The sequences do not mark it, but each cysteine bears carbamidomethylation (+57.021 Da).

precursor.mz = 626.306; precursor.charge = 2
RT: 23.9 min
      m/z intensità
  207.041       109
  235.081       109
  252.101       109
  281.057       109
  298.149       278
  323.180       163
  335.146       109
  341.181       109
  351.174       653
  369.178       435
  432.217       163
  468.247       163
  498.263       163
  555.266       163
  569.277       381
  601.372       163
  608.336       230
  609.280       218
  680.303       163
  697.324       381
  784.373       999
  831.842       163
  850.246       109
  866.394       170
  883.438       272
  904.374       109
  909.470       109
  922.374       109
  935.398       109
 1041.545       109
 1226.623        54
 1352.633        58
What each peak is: 432.22 (y3 +QER), 569.28 (y4 +H), 697.32 (y5 +Q), 784.37 (y6 +S), 883.44 (y7 +V), 369.18 (b4), 468.25 (b5 +V), 680.30 (y5-NH3), 866.39 (y7-NH3), 341.18 (a4)
First choice: [Gln->pyro-Glu]-QVSAVSQHQER (99%)
Intensity explained: 48% | Bond coverage: 5 of 10 | Observed mass: 1250.597 Da | Stretches of unproven order: Q1-A4, Q9-R11

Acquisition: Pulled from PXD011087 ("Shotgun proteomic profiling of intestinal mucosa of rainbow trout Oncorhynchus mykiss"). The specimen is from Oncorhynchus mykiss. Recorded for this sample: material: posterior intestinal mucosa; treatment: Yersinia ruckeri biotype 1 (CSF007-82) bath exposure; time: 3 days post exposure; extract: FASP tryptic digest. Protease: trypsin. Spectra from TripleTOF 5600.